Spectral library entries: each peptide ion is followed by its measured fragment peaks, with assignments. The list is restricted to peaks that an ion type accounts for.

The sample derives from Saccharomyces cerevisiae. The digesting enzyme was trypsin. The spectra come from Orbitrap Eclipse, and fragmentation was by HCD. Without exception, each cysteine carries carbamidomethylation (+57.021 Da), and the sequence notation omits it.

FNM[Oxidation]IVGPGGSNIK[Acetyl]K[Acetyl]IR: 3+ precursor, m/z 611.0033
175.119 340 [y1]
262.119 119 [b2]
288.204 150 [y2]
341.219 221 [int K[Acetyl]K[Acetyl]]
409.155 348 [b3]
458.309 432 [y3]
522.239 161 [b4]
577.339 162 [y10++]
605.850 185 [y11++]
628.415 999 [y4]
678.329 150 [b6]
741.499 308 [y5]
855.541 217 [y6]
1056.617 190 [y9]
Chance of being right: 90%